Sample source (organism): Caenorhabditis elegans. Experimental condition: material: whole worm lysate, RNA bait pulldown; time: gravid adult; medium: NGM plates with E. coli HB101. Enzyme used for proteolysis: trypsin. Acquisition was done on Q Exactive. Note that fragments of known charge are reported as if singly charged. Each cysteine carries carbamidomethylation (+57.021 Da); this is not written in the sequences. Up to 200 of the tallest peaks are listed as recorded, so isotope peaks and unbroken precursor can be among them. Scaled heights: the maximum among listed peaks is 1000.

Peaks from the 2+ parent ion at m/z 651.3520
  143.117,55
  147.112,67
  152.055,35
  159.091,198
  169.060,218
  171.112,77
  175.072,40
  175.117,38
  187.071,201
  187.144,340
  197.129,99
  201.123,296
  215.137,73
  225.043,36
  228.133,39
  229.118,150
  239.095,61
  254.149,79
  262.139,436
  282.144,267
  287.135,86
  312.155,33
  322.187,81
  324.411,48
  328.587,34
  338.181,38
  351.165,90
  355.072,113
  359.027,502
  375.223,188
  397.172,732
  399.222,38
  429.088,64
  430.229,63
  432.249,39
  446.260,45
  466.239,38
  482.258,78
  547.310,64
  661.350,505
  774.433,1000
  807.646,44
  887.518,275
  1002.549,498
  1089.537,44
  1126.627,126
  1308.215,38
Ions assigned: 147.112 y_1 +K | 262.139 y_2 +D | 375.223 y_3 +I | 446.260 y_4 +A | 547.310 y_5 +T | 661.350 y_6 +N | 774.433 y_7 +L | 887.518 y_8 +L | 1002.549 y_9 +D | 187.071 b_2 +EG | 169.060 b_2-H2O | 282.144 b_3-H2O | 397.172 b_4-H2O | 143.117 int GL-CO | 171.112 int GL | 201.123 int LD-CO | 228.133 int LN | 229.118 int LD | 287.135 int NTA | 399.222 int GLDL
Possible identities: {"EGLDLLNTAIDK": "confident"}
Modified residues: none | Mass error: +1.5 ppm | Matched intensity: 68% | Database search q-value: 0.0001 | Source protein: Enolase (enol-1, Q27527) | Location: 222-233 | Protein's organism: Caenorhabditis elegans | Precursor neutral mass: 1300.689 Da | Stretches of unproven order: E1-G2